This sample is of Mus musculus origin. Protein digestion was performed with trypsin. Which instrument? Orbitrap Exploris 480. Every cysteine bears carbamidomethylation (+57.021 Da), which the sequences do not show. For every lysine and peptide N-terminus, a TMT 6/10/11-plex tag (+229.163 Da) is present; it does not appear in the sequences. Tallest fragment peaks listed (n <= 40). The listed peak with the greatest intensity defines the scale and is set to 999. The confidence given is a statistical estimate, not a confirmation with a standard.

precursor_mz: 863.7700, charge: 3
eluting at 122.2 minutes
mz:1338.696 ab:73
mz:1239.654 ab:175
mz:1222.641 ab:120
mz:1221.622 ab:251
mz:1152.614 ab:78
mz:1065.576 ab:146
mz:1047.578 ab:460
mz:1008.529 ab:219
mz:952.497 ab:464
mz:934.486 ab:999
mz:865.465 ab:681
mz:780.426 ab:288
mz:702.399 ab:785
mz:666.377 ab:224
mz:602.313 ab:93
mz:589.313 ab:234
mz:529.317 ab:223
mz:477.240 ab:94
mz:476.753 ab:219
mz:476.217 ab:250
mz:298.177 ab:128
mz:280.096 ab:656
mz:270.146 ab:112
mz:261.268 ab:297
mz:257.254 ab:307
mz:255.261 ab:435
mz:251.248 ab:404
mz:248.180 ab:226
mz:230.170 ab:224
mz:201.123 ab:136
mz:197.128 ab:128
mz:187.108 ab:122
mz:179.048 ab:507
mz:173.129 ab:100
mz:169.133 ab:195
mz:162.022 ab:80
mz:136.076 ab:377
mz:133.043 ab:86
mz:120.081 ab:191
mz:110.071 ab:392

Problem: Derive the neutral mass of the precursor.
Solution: 2588.288 Da = 3 × (m/z − 1.00728).

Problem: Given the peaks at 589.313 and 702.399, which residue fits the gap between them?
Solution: The distance between the peaks is 113.086, which fits the residue mass of leucine or isoleucine (L/I), 113.084.

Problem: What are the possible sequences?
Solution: QSSGLYSLSSVVSVTSSSQPVTC, 0.99

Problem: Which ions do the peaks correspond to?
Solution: 133.043 is immonium C(cam), 136.076 is immonium Y, 169.133 is internal PV-28, 173.129 is internal SL-28, 179.048 is y1, 187.108 is internal SV, 197.128 is internal PV, 201.123 is internal SL, 230.170 is cleaved tag, 280.096 is y2, 298.177 is internal PVT, 476.217 is y4, 589.313 is b4, 702.399 is b5, 865.465 is b6, 934.486 is b7-18, 952.497 is b7, 1047.578 is b8-18, 1065.576 is b8, 1152.614 is b9, 1221.622 is b10-18, 1239.654 is b10, 1338.696 is b11

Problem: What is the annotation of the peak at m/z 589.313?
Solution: Peak m/z 589.313 -> b4: the first 4 residues (QSSG), charge 1+.

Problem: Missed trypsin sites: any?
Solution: Zero missed sites.

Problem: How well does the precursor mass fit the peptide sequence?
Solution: By calculation the m/z is 863.7687, which means an error of +1.5 ppm.

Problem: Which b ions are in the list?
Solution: b4, b5, b6, b7, b8, b9, b10 and b11.